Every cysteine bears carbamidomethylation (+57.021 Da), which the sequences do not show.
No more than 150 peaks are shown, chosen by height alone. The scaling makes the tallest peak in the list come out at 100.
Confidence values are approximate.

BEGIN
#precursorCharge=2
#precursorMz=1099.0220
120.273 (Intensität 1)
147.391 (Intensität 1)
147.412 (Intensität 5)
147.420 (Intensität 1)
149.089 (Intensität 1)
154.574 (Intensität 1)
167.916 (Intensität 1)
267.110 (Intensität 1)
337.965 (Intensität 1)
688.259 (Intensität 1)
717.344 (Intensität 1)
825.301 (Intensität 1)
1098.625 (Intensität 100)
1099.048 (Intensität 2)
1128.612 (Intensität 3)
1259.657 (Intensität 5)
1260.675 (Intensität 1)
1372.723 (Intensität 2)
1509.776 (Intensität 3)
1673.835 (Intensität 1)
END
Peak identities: 267.110 -> b2 | 688.259 -> b5 | 717.344 -> y7 | 825.301 -> b6 | 1128.612 -> y11 | 1259.657 -> y12 | 1372.723 -> y13 | 1509.776 -> y14
Proposed peptide: EHEEYHIMGLQLGPTEASR [90%]
Mods: none
Formula: C94H145N27O32S
Monoisotopic mass: 2196.0270 Da
Share of listed intensity explained: 13%
Cleavages seen: 6 of 18
Observed mass: 2196.029 Da
Residues the ladder does not order: E1-H2, E3-Y5, G9-L12, G13-R19

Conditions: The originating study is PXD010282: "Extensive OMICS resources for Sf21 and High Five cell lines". Species in the dataset: Spodoptera frugiperda and Trichoplusia ni. Experimental condition: strain: High Five; material: cells; extract: tryptic peptides, high pH reversed-phase prefractionated; method: MaxQuant Andromeda peak list, HCD FTMS. The digesting enzyme was trypsin. Multiply charged fragments may be listed at their singly charged m/z, since the data were charge-deconvoluted.